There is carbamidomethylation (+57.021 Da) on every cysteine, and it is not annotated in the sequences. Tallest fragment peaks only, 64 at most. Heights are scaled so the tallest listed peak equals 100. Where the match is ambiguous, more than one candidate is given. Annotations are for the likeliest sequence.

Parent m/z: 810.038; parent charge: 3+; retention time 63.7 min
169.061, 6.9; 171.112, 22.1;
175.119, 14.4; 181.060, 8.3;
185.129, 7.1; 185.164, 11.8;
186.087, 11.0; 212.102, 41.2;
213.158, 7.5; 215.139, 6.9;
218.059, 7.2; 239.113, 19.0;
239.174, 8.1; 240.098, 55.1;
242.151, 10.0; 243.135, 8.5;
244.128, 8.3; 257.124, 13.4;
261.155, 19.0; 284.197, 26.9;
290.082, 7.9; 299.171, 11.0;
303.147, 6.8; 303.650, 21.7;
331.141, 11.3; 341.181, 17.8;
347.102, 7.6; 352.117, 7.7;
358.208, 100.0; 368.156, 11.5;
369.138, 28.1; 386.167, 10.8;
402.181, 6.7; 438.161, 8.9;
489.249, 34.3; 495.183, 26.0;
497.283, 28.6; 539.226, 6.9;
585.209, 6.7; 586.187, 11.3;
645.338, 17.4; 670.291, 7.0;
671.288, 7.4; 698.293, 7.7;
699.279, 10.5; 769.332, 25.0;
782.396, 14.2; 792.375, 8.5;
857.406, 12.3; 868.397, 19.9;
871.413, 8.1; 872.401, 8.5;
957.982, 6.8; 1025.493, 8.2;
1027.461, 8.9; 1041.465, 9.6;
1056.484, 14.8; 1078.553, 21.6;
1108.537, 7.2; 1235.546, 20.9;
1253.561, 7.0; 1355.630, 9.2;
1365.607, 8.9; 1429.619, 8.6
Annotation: 261.155 [y2 +NK], 358.208 [y3 +P], 489.249 [y4 +M], 645.338 [y6 +GV], 782.396 [y7 +H], 1429.619 [y12], 257.124 [b2 +QQ], 386.167 [b3 +E], 244.128 [y2-NH3], 341.181 [y3-NH3], 239.113 [b2-H2O], 240.098 [b2-NH3], 368.156 [b3-H2O], 369.138 [b3-NH3], 585.209 [b5-H2O], 586.187 [b5-NH3], 698.293 [b6-H2O], 699.279 [b6-NH3], 769.332 [b7-H2O], 868.397 [b8-H2O], 171.112 [int(GI)], 185.129 [int(IA)], 185.164 [int(VL-CO)], 212.102 [int(PN)], 213.158 [int(VL)], 215.139 [int(LE-CO)], 218.059 [int(CG)], 242.151 [int(GIA)], 243.135 [int(LE)], 284.197 [int(IAV)], 290.082 [int(EC)], 331.141 [int(CGI)], 347.102 [int(ECG)], 402.181 [int(CGIA)]
Ranked matches: {"QQECGIAVLEQM[Oxidation]ENHGVMPNK": 0.90}
Elemental formula: C99H162N30O35S3; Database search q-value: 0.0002; Measured neutral mass: 2427.092 Da; Residues the ladder does not order: C4-L9, E10-N14, G16-V17, N20-K21

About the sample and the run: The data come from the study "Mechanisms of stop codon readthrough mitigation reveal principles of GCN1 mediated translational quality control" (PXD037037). Species in the dataset: Caenorhabditis elegans and Homo sapiens. Enzyme used for proteolysis: trypsin. Acquisition: HCD on Q Exactive HF.